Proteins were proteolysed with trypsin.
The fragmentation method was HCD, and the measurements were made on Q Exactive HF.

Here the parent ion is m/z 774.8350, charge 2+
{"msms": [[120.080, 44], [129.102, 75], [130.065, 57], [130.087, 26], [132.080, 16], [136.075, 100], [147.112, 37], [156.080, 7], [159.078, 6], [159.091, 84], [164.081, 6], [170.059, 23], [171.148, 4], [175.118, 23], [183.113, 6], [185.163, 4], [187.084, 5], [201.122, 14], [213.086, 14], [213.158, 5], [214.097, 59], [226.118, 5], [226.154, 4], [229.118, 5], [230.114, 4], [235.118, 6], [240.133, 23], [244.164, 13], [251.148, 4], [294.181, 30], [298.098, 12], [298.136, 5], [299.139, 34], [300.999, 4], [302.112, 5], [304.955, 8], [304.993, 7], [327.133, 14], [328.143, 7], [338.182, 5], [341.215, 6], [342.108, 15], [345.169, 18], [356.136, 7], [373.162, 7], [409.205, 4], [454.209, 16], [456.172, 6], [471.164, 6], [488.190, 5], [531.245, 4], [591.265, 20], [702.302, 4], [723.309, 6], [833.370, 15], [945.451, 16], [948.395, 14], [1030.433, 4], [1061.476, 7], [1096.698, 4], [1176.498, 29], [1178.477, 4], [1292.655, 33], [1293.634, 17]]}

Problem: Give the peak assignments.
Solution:
120.080,imm(F)
129.102,y1-H2O+
130.087,y1-NH3+
147.112,y1+
159.091,imm(W)
294.181,y2+
345.169,a2+
373.162,b2+
454.209,y3+
488.190,b3+
531.245,y8++
591.265,y4+
702.302,y5-NH3+
833.370,y6+
948.395,y7+
1061.476,y8+
1176.498,y9+

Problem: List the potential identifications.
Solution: WWDLDNQHC[Carbamidomethyl]FK
Chance of being right: 99%

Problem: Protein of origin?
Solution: WD repeat-containing protein 3 (Wdr3, Q8BHB4), residues 175 to 185.

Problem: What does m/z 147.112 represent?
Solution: mz=147.112; ion=y1+; description=the last residue (K), charge 1+

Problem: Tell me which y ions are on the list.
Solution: y1, y2, y3, y4, y6, y7, y8 and y9.

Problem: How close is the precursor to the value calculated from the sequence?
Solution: m/z (calc) = 774.8381; error = -4.0 ppm.